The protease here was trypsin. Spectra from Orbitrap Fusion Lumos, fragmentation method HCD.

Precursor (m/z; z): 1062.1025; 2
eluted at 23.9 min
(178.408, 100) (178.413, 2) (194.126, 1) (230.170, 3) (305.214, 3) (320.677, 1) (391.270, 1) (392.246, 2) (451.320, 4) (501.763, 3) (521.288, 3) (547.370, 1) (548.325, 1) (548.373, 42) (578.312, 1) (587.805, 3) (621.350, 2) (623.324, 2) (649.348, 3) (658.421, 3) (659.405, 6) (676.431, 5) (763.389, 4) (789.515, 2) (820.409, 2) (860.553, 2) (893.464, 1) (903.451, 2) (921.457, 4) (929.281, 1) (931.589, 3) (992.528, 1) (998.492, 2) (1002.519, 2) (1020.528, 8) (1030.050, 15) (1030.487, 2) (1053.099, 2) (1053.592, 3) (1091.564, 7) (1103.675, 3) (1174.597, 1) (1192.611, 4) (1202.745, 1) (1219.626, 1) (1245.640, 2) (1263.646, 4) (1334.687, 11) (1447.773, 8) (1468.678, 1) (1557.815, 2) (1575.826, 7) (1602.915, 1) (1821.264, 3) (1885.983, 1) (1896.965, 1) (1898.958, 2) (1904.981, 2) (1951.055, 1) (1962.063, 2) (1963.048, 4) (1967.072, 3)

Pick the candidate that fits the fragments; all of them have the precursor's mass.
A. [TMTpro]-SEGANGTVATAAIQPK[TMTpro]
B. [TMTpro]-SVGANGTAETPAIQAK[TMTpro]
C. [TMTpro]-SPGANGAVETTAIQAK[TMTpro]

Answer: A
Matches among the b and y ions: 23 for A, 5 for B and 2 for C.

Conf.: 0.99
Matched peaks: whole tag at 305.214 | b1+ at 392.246 | y1+ at 451.320 | b2+ at 521.288 | y2+ at 548.373 | b3+ at 578.312 | a4+ at 621.350 | b4+ at 649.348 | y3-H2O+ at 658.421 | y3-NH3+ at 659.405 | y3+ at 676.431 | b5+ at 763.389 | y4+ at 789.515 | b6+ at 820.409 | y5+ at 860.553 | a7+ at 893.464 | b7-H2O+ at 903.451 | b7+ at 921.457 | y6+ at 931.589 | a8+ at 992.528 | b8-H2O+ at 1002.519 | b8+ at 1020.528 | precursor-H2O++ at 1053.099 | precursor-NH3++ at 1053.592 | b9+ at 1091.564 | y8+ at 1103.675 | b10-H2O+ at 1174.597 | b10+ at 1192.611 | y9+ at 1202.745 | b11-H2O+ at 1245.640 | b11+ at 1263.646 | b12+ at 1334.687 | b13+ at 1447.773 | b14-H2O+ at 1557.815 | b14+ at 1575.826 | y14+ at 1602.915